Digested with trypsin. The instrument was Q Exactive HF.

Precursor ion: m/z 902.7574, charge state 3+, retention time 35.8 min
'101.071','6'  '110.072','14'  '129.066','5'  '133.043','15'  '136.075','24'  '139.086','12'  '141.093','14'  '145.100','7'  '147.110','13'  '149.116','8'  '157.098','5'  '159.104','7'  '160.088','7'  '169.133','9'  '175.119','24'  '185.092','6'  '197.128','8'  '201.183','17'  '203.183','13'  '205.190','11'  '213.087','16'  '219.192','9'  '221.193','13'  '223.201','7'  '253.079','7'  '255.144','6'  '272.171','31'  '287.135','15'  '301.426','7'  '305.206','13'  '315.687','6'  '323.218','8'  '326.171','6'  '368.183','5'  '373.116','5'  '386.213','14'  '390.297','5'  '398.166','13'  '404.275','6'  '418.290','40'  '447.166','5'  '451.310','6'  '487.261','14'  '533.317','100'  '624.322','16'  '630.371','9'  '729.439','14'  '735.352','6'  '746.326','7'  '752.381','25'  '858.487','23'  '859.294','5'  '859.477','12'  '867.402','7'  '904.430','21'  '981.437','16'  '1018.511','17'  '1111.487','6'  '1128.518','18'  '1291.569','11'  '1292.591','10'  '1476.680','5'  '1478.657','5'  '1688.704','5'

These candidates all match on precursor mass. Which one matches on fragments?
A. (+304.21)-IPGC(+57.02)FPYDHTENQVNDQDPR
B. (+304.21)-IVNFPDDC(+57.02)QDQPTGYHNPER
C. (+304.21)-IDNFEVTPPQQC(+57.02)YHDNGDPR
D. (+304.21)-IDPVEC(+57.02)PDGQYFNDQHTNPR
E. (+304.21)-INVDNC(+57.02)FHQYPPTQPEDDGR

(+304.21)-IDPVEC(+57.02)PDGQYFNDQHTNPR, labeled D.

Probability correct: 99%
Peaks accounted for: 533.317 [b2]; 418.290 [b1]; 272.171 [y2]; 752.381 [y6]; 175.119 [y1]; 136.075 [Imm-Y]; 858.487 [b5]; 1128.518 [y9]; 1018.511 [b6]; 981.437 [y8]; 624.322 [y5]; 213.087 [internal DP]; 133.043 [Imm-C(cam)]; 487.261 [y4]; 110.072 [Imm-H]; 386.213 [y3]; 729.439 [b4]; 398.166 [internal PDGQ]; 1291.569 [y10]; 630.371 [b3]; 169.133 [internal PV-CO]; 197.128 [internal PV]; 867.402 [y7]; 101.071 [Imm-Q]; 255.144 [y2-NH3]; 326.171 [internal PVE]; 735.352 [y6-NH3]; 1111.487 [y9-NH3]; 185.092 [internal DP-CO]; 390.297 [a1]; 1476.680 [y12]; 373.116 [internal C(+57.02)PD]; 368.183 [y6-NH3++]